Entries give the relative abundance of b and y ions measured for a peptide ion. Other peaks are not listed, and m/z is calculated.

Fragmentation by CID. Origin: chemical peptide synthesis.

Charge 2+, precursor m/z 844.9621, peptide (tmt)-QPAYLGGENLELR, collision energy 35
288.203  0.07 [y2+]
358.229  0.39 [b1+]
417.246  0.01 [y3+]
455.282  0.02 [b2+]
526.319  0.06 [b3+]
530.330  0.01 [y4+]
644.373  0.11 [y5+]
666.351  0.03 [y12++]
689.382  0.13 [b4+]
773.415  0.01 [y6+]
802.466  0.13 [b5+]
830.437  0.04 [y7+]
859.488  0.04 [b6+]
887.458  0.16 [y8+]
916.509  0.02 [b7+]
1000.542  0.12 [y9+]
1045.552  0.09 [b8+]
1159.594  0.05 [b9+]
1163.605  0.10 [y10+]
1234.643  0.03 [y11+]
1272.679  0.03 [b10+]
1331.695  1.00 [y12+]
1401.721  0.14 [b11+]
1514.805  0.07 [b12+]

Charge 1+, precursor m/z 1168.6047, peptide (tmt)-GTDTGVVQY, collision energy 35
388.239  0.03 [b2+]
503.266  0.56 [b3+]
604.314  0.12 [b4+]
661.335  0.37 [b5+]
760.404  1.00 [b6+]
859.472  0.96 [b7+]
987.531  0.92 [b8+]

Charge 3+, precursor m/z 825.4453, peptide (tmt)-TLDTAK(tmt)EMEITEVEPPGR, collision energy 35
329.193  0.03 [y3+]
331.218  0.03 [b1+]
426.246  0.49 [y4+]
444.302  0.03 [b2+]
544.839  0.05 [b6++]
555.289  0.03 [y5+]
559.329  0.24 [b3+]
609.361  0.10 [b7++]
654.357  0.08 [y6+]
660.377  0.04 [b4+]
674.881  0.10 [b8++]
731.414  0.04 [b5+]
739.402  0.37 [b9++]
783.400  0.07 [y7+]
795.944  0.13 [b10++]
846.468  0.07 [b11++]
872.461  0.04 [y13++]
884.447  0.10 [y8+]
907.980  0.03 [y14++]
910.989  0.21 [b12++]
958.503  0.39 [y15++]
960.524  0.28 [b13++]
997.531  0.10 [y9+]
1016.017  0.10 [y16++]
1025.045  1.00 [b14++]
1072.559  0.09 [y17++]
1073.571  0.05 [b15++]
1088.672  0.01 [b6+]
1126.574  0.05 [y10+]
1150.608  0.08 [b17++]
1257.614  0.05 [y11+]
1386.657  0.02 [y12+]
1477.797  0.01 [b9+]

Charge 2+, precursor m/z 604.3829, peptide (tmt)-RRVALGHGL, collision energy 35
326.182  0.08 [y3+]
356.743  0.01 [b4++]
383.204  0.06 [y4+]
386.271  0.07 [b1+]
411.751  0.02 [y8++]
413.285  0.04 [b5++]
441.795  0.09 [b6++]
496.288  0.23 [y5+]
510.325  0.20 [b7++]
538.836  1.00 [b8++]
542.372  0.08 [b2+]
567.325  0.08 [y6+]
641.441  0.03 [b3+]
666.393  0.09 [y7+]
712.478  0.04 [b4+]
822.494  0.14 [y8+]
825.562  0.07 [b5+]
882.583  0.04 [b6+]